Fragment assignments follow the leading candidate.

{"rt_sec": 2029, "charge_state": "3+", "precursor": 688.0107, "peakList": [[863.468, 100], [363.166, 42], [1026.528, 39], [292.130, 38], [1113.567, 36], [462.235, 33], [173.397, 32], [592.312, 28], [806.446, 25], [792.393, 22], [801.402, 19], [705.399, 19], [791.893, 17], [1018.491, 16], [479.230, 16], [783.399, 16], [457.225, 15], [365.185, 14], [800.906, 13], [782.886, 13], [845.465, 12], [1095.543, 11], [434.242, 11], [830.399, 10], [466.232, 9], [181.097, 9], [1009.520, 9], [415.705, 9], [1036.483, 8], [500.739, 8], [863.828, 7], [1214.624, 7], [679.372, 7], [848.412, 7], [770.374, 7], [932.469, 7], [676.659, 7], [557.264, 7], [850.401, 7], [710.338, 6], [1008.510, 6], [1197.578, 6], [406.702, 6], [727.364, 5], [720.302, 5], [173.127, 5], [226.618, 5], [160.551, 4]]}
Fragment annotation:
- y3, 365.185
- y4, 479.230
- y5, 592.312
- y6, 705.399
- y7, 806.446
- y8, 863.468
- y9, 1026.528
- y10, 1113.567
- y11, 1214.624
- y15^2+, 800.906
- b2, 292.130
- b3, 363.166
- b4, 462.235
- b8, 848.412
- b10, 1036.483
- y8-H2O, 845.465
- y9-H2O, 1008.510
- y10-H2O, 1095.543
- y11-NH3, 1197.578
- y15-H2O^2+, 791.893
- y15-NH3^2+, 792.393
- b8-H2O, 830.399
- b10-H2O, 1018.491
- a4, 434.242
- y15^2+ isotope, 801.402
Leading candidate: YQAVPTSTTSYGTIINSMK
Confidence: 99%
Formula: C90H144N22O31S
Matched intensity: 73%
From protein: Leucine-specific-binding protein (livK, A0A0D8FQH3)
Location: 219-237
Protein's organism: Ferrimicrobium acidiphilum
Cleavage: one end was not made by the enzyme

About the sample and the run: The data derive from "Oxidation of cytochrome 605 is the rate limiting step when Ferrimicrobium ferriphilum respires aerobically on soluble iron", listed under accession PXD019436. Sample organism: Ferrimicrobium acidiphilum DSM 19497. Protease for the digest: trypsin. MS/MS on Orbitrap Fusion, fragmentation by HCD.